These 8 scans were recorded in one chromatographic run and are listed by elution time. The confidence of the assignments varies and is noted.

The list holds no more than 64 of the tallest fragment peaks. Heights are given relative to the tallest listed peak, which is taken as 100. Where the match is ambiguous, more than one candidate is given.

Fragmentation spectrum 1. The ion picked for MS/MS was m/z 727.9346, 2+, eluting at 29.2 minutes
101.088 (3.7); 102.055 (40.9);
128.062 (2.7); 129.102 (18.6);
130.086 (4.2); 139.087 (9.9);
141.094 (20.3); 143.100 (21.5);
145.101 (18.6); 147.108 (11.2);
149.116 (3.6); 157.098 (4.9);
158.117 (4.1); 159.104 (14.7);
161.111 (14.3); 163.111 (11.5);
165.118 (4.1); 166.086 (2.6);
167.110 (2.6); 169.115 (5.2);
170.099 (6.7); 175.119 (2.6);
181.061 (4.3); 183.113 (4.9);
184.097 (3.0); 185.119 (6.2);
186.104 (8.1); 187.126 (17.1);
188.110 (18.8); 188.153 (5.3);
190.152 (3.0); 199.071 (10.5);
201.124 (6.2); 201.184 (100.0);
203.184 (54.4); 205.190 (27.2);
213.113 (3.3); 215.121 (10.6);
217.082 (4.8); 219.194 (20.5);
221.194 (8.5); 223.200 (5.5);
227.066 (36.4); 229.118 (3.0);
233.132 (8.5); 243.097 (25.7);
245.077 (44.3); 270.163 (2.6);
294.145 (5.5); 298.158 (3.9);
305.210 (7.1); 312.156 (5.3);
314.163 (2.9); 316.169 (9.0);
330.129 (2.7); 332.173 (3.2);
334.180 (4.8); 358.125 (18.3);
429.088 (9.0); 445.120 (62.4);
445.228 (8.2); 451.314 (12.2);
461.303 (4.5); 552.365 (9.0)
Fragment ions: 102.055 imm. E, 243.097 b2, 305.210 cleaved tag, 330.129 a3, 358.125 b3, 451.314 y1, 552.365 y2
Hits: {"(ac)-AEDIK(itraq8)TK(itraq8)": "75%", "other": "25%"}

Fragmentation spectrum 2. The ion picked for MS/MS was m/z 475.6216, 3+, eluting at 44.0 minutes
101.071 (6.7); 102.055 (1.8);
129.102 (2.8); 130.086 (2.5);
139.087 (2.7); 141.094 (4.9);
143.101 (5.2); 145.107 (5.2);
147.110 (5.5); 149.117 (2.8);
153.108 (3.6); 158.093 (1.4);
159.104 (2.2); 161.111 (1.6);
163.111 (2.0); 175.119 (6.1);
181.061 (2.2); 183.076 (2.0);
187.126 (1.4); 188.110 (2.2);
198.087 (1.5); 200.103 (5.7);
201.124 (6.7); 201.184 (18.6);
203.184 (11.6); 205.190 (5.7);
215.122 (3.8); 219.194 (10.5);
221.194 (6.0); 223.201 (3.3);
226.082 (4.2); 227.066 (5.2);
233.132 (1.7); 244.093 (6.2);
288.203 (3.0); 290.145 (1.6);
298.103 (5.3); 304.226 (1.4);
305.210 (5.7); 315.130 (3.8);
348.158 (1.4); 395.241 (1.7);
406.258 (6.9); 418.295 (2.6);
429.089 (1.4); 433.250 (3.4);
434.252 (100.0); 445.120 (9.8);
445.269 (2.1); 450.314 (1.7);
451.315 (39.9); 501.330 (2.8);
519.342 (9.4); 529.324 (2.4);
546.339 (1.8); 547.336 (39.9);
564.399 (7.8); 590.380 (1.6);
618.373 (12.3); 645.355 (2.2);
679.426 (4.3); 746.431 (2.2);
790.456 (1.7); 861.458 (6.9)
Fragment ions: no assignments
Hits: no peptide assigned

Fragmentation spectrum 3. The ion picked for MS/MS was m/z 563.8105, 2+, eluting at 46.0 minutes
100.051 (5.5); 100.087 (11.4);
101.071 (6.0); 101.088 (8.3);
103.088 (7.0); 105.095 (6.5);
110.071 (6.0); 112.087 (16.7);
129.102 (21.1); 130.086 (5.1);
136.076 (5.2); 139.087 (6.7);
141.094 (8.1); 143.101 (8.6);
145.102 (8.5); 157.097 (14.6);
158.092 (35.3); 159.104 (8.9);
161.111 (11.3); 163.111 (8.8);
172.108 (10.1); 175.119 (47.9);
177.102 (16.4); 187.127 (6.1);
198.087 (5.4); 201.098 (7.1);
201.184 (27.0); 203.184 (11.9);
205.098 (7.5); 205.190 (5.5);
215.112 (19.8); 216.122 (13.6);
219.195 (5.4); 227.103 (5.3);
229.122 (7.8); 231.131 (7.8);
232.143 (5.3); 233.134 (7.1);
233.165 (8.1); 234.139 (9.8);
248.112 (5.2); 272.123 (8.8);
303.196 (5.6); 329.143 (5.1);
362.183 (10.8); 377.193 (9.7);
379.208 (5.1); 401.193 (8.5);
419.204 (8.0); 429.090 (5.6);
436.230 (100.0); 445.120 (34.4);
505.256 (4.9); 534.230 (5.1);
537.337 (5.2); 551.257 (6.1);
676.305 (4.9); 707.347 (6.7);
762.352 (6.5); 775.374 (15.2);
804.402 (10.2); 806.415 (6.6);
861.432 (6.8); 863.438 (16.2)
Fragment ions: no assignments
Hits: no confident match

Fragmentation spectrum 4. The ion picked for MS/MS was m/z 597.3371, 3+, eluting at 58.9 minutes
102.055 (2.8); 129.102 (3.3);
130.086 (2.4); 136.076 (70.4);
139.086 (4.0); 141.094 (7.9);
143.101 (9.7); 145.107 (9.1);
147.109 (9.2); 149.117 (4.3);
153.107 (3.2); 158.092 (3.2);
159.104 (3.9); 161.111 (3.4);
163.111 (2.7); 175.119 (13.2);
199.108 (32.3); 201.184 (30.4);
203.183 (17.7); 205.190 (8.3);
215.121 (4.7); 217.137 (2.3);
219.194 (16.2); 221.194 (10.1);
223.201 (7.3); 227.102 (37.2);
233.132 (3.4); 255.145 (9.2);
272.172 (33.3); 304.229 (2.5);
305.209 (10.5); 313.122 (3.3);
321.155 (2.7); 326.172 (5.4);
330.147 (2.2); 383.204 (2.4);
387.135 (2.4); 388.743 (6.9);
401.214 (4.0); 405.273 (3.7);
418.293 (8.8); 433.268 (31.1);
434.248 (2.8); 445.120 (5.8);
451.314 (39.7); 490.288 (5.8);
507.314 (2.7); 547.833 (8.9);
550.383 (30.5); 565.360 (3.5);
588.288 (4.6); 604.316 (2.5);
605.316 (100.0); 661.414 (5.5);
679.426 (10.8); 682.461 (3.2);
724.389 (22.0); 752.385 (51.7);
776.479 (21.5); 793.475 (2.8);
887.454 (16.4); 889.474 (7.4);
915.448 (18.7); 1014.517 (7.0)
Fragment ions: 102.055 imm. E, 136.076 imm. Y, 199.108 internal PE-CO, 227.102 internal PE, 305.209 cleaved tag, 326.172 internal VPE, 388.743 y4++, 405.273 a1, 433.268 b1, 451.314 y1, 490.288 b2, 550.383 y2, 588.288 b3-NH3, 605.316 b3, 661.414 y3-H2O, 679.426 y3, 724.389 a4, 752.385 b4, 776.479 y4, 887.454 a5, 915.448 b5, 1014.517 b6
Hits: {"(itraq8)-QGDFYVPEVK(itraq8)": "98%"}
Modified residues: an iTRAQ 8-plex tag on the N-terminus and an iTRAQ 8-plex tag on K10; Share of listed intensity explained: 65%; Bond coverage: 9 of 9

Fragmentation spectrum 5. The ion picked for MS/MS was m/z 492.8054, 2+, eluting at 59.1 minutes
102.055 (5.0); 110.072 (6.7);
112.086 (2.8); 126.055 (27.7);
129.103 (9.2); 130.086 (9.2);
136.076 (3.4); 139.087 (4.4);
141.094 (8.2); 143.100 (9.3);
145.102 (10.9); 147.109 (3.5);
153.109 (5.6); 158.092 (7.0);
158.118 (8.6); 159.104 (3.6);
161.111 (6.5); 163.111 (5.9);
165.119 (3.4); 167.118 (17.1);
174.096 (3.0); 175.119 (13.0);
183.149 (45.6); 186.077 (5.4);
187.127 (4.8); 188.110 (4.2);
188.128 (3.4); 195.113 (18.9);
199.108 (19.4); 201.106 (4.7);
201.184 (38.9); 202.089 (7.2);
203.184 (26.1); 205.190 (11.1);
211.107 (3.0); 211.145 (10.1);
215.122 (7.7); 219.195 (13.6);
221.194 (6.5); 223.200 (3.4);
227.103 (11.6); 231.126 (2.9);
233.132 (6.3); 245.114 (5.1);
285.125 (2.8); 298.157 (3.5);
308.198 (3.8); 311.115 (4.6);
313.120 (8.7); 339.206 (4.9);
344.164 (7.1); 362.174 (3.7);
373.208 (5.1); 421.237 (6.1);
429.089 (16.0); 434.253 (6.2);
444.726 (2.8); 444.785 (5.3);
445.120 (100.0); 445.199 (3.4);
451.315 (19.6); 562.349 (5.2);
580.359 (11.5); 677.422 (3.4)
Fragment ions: no assignments
Hits: no confident match

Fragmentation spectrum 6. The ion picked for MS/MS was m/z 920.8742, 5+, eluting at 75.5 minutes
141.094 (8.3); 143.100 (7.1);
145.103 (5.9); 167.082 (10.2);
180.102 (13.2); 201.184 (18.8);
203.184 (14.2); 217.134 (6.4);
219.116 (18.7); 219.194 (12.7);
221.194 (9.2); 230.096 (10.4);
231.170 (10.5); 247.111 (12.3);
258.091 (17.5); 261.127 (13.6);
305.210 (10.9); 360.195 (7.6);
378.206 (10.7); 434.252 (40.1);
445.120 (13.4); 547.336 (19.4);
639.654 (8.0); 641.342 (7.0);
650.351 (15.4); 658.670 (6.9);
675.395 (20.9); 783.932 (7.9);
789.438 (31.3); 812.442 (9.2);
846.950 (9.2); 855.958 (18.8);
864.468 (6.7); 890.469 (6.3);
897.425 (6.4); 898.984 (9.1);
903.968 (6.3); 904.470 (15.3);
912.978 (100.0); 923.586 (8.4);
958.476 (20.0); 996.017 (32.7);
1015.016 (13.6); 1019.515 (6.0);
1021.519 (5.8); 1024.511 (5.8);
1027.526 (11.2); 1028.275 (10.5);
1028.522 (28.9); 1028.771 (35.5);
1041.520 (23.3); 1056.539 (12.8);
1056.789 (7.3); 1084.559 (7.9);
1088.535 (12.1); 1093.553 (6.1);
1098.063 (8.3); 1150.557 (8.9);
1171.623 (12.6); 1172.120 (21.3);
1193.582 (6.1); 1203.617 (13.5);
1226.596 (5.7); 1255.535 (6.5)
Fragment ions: 219.116 internal M(ox)V-CO, 230.096 internal PC(cam)-CO, 231.170 y2, 247.111 internal M(ox)V, 258.091 internal PC(cam), 261.127 internal IM(ox), 305.210 cleaved tag, 360.195 y3-H2O, 378.206 y3, 434.252 b1, 547.336 b2, 641.342 b8-H2O++, 650.351 b8++, 675.395 b3, 783.932 b11++, 789.438 b4, 812.442 b12++, 846.950 b13-H2O++, 855.958 b13++, 903.968 b14-H2O++, 904.470 b14-NH3++, 912.978 b14++, 923.586 y5, 1041.520 b16++, 1098.063 b17++, 1150.557 b27+++, 1171.623 y17-CH4SO++, 1172.120 y17-CH4SO++ M+1, 1193.582 b28+++, 1203.617 y17++, 1226.596 b29+++
Hits: {"(itraq8)-EIQNPQERPGLGSNPC(cam)IPFFYRADENDEVK(itraq8)IM(ox)VI": "90%"}
Modified residues: an iTRAQ 8-plex tag on the N-terminus, carbamidomethylation on C16, an iTRAQ 8-plex tag on K30 and oxidation on M32; Share of listed intensity explained: 57%; Bond coverage: 16 of 33

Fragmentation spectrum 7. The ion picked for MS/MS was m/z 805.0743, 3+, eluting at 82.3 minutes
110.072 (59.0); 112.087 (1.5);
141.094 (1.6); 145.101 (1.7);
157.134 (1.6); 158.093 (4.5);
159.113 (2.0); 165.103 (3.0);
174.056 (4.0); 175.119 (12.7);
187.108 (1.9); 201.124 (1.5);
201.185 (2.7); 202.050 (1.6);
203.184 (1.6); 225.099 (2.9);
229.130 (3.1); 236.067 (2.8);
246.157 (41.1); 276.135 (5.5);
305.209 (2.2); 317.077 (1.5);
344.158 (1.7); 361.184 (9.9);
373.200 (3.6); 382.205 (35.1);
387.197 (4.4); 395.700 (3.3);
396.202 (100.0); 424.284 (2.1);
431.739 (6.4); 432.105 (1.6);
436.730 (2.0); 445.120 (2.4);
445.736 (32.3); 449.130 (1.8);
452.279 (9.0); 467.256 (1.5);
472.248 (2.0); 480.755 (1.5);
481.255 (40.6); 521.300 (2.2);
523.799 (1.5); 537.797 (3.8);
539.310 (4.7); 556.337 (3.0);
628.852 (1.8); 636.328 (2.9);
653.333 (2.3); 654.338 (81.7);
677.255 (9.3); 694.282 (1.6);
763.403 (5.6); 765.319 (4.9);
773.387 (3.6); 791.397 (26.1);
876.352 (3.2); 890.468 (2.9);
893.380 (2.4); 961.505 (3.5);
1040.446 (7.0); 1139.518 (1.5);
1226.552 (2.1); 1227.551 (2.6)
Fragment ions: 110.072 imm. H, 112.087 imm. R-NH3, 396.202 y5++, 445.736 y6++, 636.328 y4-H2O, 654.338 y4, 791.397 y5, 890.468 y6
Hits: {"(itraq8)-QQQQSGNHPITVHC(cam)RYR": "50%", "other": "50%"}

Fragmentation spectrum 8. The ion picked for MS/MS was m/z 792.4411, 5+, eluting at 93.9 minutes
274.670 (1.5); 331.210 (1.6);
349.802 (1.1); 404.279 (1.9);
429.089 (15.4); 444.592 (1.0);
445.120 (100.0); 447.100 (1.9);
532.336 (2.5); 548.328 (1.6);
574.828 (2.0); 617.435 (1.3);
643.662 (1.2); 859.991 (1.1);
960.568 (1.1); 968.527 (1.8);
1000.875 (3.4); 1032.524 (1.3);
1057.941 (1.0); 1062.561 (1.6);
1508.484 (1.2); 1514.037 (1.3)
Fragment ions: no assignments
Hits: unassigned

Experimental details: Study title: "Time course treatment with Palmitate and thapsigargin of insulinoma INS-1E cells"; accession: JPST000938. This one is from Rattus rattus. The sample: material: INS-1E insulinoma cells; strain: INS-1E. Peptides were produced with trypsin as the protease. Acquisition: HCD on LTQ Orbitrap Velos.